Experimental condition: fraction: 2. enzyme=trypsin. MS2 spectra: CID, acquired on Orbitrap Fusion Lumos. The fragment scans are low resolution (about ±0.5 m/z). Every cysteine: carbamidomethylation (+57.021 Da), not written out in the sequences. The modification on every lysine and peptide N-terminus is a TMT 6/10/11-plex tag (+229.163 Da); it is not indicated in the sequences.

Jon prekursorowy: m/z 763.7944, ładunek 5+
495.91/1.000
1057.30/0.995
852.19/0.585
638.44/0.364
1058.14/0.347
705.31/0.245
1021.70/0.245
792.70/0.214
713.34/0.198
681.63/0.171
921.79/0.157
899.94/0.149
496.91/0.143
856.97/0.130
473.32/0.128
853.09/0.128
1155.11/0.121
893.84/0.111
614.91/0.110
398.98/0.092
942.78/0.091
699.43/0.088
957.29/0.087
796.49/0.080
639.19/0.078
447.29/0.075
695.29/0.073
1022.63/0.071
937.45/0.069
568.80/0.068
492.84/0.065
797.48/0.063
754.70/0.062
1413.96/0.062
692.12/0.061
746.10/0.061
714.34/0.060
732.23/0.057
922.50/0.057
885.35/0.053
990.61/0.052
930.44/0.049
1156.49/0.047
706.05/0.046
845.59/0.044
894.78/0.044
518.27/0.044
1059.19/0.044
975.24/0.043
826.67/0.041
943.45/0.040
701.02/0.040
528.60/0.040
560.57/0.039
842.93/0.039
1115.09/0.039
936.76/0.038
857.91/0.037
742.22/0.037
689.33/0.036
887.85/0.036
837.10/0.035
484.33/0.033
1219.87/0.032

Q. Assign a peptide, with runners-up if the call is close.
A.
#1 DEPGEQVELKEEAEAPVEDGSQPPPPEPK - near certain, 99%

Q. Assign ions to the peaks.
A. 398.98 y5++, 447.29 y6++, 473.32 y2, 495.91 y7++, 689.33 y11++, 699.43 y4, 792.70 b10++, 796.49 y5, 852.19 y14++, 856.97 b11++, 885.35 b6, 921.79 b12++, 957.29 b13++, 990.61 y7, 1021.70 b14++, 1057.30 b15++, 1155.11 b17++, 1219.87 b18++

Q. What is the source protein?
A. Hypoxia up-regulated protein 1 (HYOU1, Q9Y4L1), residues 614 to 642.

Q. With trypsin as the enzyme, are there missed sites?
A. 1, C-terminal to K10.

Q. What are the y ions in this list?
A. y2, y4, y5, y6, y7, y11 and y14.